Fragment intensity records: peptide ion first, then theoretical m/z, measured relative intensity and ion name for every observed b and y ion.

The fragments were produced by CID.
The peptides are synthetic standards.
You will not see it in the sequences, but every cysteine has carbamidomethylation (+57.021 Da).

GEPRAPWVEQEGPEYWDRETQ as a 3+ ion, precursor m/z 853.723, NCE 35
248.124	2	y2
284.124	2	b3
440.225	3	b4
447.235	3	b8^2
511.262	9	b5
533.268	10	y4
575.786	9	b10^2
608.315	4	b6
612.270	31	y9^2
640.307	47	b11^2
648.295	23	y5
668.818	28	b12^2
705.302	7	y11^2
717.344	2	b13^2
769.331	12	y12^2
781.865	24	b14^2
794.394	8	b7
833.853	5	y13^2
834.374	35	y6
863.397	13	b15^2
883.387	6	y14^2
893.463	21	b8
956.437	34	b16^2
976.427	1	y15^2
997.437	23	y7
1013.950	17	b17^2
1022.505	15	b9
1024.953	7	y16^2
1060.471	5	y17^2
1092.001	20	b18^2
1126.480	3	y8
1150.564	10	b10
1156.522	65	b19^2
1187.048	19	y19^2
1207.046	100	b20^2
1223.533	20	y9
1279.607	17	b11
1280.554	36	y10
1336.628	15	b12
1409.597	6	y11
1537.655	2	y12

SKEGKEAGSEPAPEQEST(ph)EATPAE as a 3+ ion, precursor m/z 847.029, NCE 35
316.150	21	y3
417.198	5	y4
488.235	2	y5
502.238	15	b10^2
530.293	2	b5
550.765	4	b11^2
586.283	25	b12^2
617.278	1	y6
634.810	1	b13^2
659.336	4	b6
699.331	5	b14^2
730.373	4	b7
763.360	5	b15^2
787.394	4	b8
798.292	23	y7
827.881	1	b16^2
874.427	1	b9
961.904	2	b18^2
1003.469	4	b10
1026.426	3	b19^2
1061.944	16	b20^2
1097.955	3	y21^2
1112.468	100	b21^2
1160.995	2	b22^2
1162.476	2	y22^2
1171.559	1	b12
1196.513	24	b23^2
1368.520	6	y12
1439.557	1	y13
1536.610	5	y14

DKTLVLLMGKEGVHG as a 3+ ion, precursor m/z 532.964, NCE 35
173.092	3	b3^2
185.098	2	y4^2
213.098	7	y2
244.129	6	b2
313.666	2	y6^2
342.177	4	y7^2
345.177	3	b3
369.188	4	y4
392.252	2	b7^2
407.697	6	y8^2
457.773	3	b8^2
458.261	7	b4
464.239	18	y9^2
486.283	6	b9^2
498.231	12	y5
520.781	25	y10^2
550.331	2	b10^2
557.329	3	b5
570.316	13	y11^2
614.852	3	b11^2
626.858	35	y12^2
643.363	2	b12^2
670.413	12	b6
677.382	100	y13^2
683.347	24	y7
692.897	11	b13^2
741.429	1	y14^2
761.427	4	b14^2
783.497	8	b7
814.388	14	y8
914.538	1	b8
927.472	5	y9
1040.556	2	y10

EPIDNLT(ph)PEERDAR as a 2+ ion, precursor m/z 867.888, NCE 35
246.156	20	y2
361.183	11	y3
436.715	15	y7^2
455.214	6	b4
517.284	17	y4
527.222	8	y8^2
569.257	3	b5
583.764	3	y9^2
640.785	100	y10^2
646.327	12	y5
682.341	7	b6
687.800	8	b11^2
698.299	22	y11^2
745.314	6	b12^2
754.841	37	y12^2
775.369	18	y6
780.833	10	b13^2
803.367	74	y13^2
872.422	61	y7
1053.436	8	y8
1166.520	4	y9
1218.493	2	b10
1280.563	4	y10
1374.594	7	b11
1489.621	6	b12
1560.658	4	b13

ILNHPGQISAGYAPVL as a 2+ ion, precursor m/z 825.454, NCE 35
328.223	32	y3
399.260	11	y4
478.277	2	b4
619.345	3	y6
626.328	2	b12^2
661.846	12	b13^2
690.382	2	y7
710.373	15	b14^2
712.370	2	y14^2
759.907	34	b15^2
760.410	26	b7
768.912	2	y15^2
777.414	5	y8
873.494	9	b8
890.498	1	y9
960.526	4	b9
1031.563	8	b10
1088.585	3	b11
1172.631	3	y12
1251.648	28	b12
1322.685	100	b13